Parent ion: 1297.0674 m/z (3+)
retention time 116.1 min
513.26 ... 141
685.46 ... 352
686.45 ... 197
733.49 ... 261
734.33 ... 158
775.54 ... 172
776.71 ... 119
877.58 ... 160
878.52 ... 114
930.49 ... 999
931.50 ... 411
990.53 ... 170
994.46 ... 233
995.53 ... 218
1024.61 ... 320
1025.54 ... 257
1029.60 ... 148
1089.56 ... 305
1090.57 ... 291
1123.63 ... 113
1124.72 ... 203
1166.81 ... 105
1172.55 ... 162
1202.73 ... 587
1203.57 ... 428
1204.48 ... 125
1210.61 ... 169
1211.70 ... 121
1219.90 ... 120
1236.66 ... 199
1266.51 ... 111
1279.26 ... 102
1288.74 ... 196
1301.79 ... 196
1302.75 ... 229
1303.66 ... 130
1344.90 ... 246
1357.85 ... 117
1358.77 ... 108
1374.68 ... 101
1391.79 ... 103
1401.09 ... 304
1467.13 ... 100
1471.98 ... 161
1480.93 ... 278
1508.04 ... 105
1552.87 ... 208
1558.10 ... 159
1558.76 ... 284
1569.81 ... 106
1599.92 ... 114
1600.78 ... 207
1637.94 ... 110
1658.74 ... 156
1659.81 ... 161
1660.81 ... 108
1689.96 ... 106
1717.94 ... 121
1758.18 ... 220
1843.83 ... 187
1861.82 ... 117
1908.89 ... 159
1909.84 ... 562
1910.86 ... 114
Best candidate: [TMT6plex]-AVIFDTGGVLVPSPGTVAVGWEVQNHVPSGTIVK[TMT6plex]
Posterior probability: 0.90
Modified residues: a TMT 6/10/11-plex tag on the N-terminus and a TMT 6/10/11-plex tag on K34 | Precursor error: +6.4 ppm | Explained intensity: 30% | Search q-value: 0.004 | Protein match: Acyl-CoA dehydrogenase family member 10 (Acad10, Q8K370) | Species: Mus musculus | Residues whose order the peaks leave open: A1-I3, F4-D5, T6-G8, L10-V11, P12-N25, P28-G30, T31-K34
Fragment assignments:
m/z 930.49: y7
m/z 1202.73: b10 or y21²⁺
m/z 931.50: y7 13C
m/z 1089.56: b9
m/z 1401.09: y25²⁺
m/z 1600.78: b30²⁺
m/z 1301.79: b11
m/z 775.54: b5
m/z 990.53: b8
m/z 1558.10: y29²⁺
m/z 1029.60: y8
m/z 513.26: b3
m/z 1166.81: y9
m/z 1391.79: y11-NH3 or y25-H2O²⁺

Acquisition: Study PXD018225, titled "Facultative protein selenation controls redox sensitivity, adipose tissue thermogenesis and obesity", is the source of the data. Species sampled: Mus musculus. The study developed a mass spectrometric method to detect selenium incorporated into proteins in place of sulfur, focusing on thermogenic adipose tissue in mice. It examined facultative selenocysteine incorporation at cysteine sites such as UCP1 C253 and the effect of dietary selenium supplementation. Digestion: trypsin. Instrument: LTQ Orbitrap Velos; fragmentation: CID. Low-resolution MS/MS; allow 0.5 m/z on fragment masses.